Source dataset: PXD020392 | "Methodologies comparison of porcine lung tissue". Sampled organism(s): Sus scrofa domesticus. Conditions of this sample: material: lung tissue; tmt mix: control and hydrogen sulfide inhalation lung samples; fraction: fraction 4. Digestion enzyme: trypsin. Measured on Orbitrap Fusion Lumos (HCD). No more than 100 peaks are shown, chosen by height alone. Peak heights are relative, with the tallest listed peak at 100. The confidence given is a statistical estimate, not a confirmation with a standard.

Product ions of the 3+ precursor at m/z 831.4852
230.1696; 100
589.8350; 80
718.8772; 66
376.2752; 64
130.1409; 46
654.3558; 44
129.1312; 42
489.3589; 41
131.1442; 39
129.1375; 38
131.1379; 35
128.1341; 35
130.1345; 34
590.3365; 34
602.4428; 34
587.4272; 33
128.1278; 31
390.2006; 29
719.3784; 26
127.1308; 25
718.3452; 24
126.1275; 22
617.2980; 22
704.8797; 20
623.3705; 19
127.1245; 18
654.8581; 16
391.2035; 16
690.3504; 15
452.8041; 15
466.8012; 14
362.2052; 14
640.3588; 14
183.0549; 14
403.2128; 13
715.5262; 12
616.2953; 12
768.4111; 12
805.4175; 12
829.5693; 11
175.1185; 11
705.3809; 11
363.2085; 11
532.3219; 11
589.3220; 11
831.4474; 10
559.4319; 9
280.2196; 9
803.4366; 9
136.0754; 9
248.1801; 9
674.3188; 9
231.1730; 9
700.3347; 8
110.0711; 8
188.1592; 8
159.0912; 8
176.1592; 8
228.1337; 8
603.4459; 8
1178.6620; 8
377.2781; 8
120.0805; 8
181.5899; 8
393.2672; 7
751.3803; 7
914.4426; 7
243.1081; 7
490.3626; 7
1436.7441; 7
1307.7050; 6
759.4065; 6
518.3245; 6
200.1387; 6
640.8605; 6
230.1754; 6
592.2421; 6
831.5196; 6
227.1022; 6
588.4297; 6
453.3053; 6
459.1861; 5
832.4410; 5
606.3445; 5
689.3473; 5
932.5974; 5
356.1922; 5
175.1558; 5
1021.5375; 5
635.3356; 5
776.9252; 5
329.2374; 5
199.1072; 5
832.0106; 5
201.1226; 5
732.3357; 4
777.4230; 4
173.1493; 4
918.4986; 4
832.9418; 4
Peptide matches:
1. (+229.16)-K(+229.16)PTFMDEEVQNILIK(+229.16) (almost certain, 99%)
Formula: C105[13C]12H193N22[15N]3O31S
Matched intensity: 68%
Backbone bonds with an ion: 13 of 14
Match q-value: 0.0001
Residues whose order the peaks leave open: P2-T3
Assigned peaks: {"120.0805": "immonium F", "126.1275": "reporter", "127.1245": "reporter", "127.1308": "reporter", "128.1278": "reporter", "128.1341": "reporter", "129.1312": "reporter", "129.1375": "reporter", "130.1345": "reporter", "130.1409": "reporter", "131.1379": "reporter", "131.1442": "reporter", "199.1072": "internal-PT", "200.1387": "internal-VQ-CO", "228.1337": "internal-VQ", "230.1696": "intact tag", "231.1730": "intact tag iso1", "243.1081": "internal-QN", "356.1922": "internal-QNI", "376.2752": "y1", "377.2781": "y1 iso1", "393.2672": "b3(2+)", "466.8012": "b4(2+)", "489.3589": "y2", "490.3626": "y2 iso1", "532.3219": "b5(2+)", "559.4319": "a1", "587.4272": "b1", "588.4297": "b1 iso1", "589.8350": "b6(2+)", "590.3365": "b6(2+) iso1", "592.2421": "internal-PTFMD", "602.4428": "y3", "603.4459": "y3 iso1", "654.3558": "b7(2+)", "654.8581": "b7(2+) iso1", "715.5262": "y4", "718.8772": "b8(2+)", "719.3784": "b8(2+) iso1", "759.4065": "b9-H2O(2+)", "768.4111": "b9(2+)", "829.5693": "y5", "932.5974": "b4", "1178.6620": "b6", "1307.7050": "b7", "1436.7441": "b8"}